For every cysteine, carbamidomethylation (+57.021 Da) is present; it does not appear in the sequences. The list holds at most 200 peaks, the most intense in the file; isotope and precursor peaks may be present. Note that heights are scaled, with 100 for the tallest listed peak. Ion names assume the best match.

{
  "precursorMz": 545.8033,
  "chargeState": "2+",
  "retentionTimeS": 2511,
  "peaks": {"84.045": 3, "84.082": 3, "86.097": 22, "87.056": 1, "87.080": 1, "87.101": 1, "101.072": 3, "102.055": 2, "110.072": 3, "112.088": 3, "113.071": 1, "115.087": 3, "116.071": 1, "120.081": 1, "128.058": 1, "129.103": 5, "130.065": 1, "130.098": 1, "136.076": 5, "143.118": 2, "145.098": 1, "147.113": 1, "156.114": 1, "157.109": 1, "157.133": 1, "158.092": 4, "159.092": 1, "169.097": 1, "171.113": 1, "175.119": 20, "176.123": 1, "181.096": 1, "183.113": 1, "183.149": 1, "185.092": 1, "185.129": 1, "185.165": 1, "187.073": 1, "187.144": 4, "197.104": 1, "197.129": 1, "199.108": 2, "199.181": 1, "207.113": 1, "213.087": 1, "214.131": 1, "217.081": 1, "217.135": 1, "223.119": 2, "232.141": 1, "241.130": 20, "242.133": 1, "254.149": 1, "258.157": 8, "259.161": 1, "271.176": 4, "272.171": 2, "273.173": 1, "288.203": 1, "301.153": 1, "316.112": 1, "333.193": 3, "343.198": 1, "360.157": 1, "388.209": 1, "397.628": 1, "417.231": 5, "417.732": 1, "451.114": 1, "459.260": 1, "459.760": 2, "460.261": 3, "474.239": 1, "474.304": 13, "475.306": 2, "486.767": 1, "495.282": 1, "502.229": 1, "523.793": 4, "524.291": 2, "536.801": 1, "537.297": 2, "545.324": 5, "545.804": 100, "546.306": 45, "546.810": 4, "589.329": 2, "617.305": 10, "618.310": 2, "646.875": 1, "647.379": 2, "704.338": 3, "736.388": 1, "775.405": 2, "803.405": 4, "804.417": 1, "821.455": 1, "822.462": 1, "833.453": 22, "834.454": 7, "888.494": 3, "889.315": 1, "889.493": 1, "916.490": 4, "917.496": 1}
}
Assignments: 175.119 y1, 288.203 y2, 474.304 y4, 589.329 y5, 833.453 y7, 417.231 y7^2, 495.282 y8^2, 258.157 b2, 617.305 b5, 704.338 b6, 803.405 b7, 916.490 b8, 157.109 y1-H2O, 158.092 y1-NH3, 271.176 y2-NH3, 486.767 y8-NH3^2, 241.130 b2-NH3, 888.494 a8, 536.801 prec-H2O^2, 537.297 prec-NH3^2, 545.804 prec^2, 360.157 internal-PFD, 86.097 imm(L/I), 112.088 imm(R-NH3), 120.081 imm(F), 87.101 imm(L/I) isotope, 176.123 y1 isotope, 242.133 b2-NH3 isotope, 259.161 b2 isotope, 417.732 y7^2 isotope, 475.306 y4 isotope, 546.306 prec^2 isotope, 546.810 prec^2 2nd isotope, 618.310 b5 isotope, 834.454 y7 isotope, 889.493 a8 isotope, 917.496 b8 isotope
Matches:
1. TRPFDSVLR | 99%
PTMs: none
Molecular formula: C48H79N15O14
Monoisotopic mass: 1089.5931 Da
Matched intensity: 78%
Protein match: Phospho-2-dehydro-3-deoxyheptonate aldolase (Pden_3934, A1B906)
Position in protein: 386-394
Precursor neutral mass: 1089.592 Da
Residues whose order the peaks leave open: P3-F4

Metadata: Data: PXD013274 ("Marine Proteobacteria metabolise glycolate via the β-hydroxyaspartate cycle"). Biological source: Paracoccus denitrificans PD1222. Sample conditions: strain: PD1222; material: cells; time: mid-exponential phase; extract: SDS lysate, tryptic peptides (SP3). Protein cleavage by trypsin. Which instrument? Q Exactive.